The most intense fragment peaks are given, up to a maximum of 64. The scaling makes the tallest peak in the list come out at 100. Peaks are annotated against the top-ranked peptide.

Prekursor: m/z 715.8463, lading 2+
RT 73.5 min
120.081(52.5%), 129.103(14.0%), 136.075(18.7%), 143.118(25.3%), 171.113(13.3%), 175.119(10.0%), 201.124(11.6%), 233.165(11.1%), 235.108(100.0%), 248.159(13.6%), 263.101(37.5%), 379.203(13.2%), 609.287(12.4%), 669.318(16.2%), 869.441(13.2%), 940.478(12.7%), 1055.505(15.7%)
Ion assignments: 248.16 -> y(2), 379.20 -> y(3), 609.29 -> y(5), 869.44 -> y(7), 940.48 -> y(8), 1055.51 -> y(9), 263.10 -> b(2), 129.10 -> y(1)-18, 235.11 -> a(2), 120.08 -> F immonium
Peptide call: DFIDAFLTEMTK, 99%
Elemental formula: C65H99N13O21S
Backbone bonds with an ion: 7 of 11

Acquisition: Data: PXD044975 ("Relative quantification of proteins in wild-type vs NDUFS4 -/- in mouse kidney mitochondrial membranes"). Species sampled: Mus musculus. Sample conditions: material: kidney mitochondrial membranes; genotype: wild type; health: healthy; time: age 4-5 weeks. The proteins underwent trypsin digestion. The peptide ions were fragmented by HCD; the mass spectrometer was Q Exactive HF.